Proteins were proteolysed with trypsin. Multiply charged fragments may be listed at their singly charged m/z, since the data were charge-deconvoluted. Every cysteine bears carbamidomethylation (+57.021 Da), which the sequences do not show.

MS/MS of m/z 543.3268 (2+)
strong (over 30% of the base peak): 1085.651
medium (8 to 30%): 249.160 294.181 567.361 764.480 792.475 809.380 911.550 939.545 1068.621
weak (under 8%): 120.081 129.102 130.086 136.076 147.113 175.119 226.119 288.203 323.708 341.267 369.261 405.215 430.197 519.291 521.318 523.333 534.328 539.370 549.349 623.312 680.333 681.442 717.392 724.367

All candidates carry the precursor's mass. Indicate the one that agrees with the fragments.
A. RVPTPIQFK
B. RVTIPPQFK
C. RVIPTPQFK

Choice C, RVIPTPQFK. Counting the matched b and y ions gives 4 for A, 6 for B and 8 for C.

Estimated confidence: very strong
Annotation: 120.081: F immonium, 129.102: y1-H2O, 130.086: y1-NH3, 147.113: y1, 294.181: y2, 323.708: b6-H2O(2+), 341.267: a3, 369.261: b3, 405.215: y3-NH3, 519.291: y4, 534.328: prec-H2O(2+), 539.370: a5, 549.349: b5-H2O, 567.361: b5, 717.392: y6, 764.480: a7, 792.475: b7, 911.550: a8, 939.545: b8, 1085.651: prec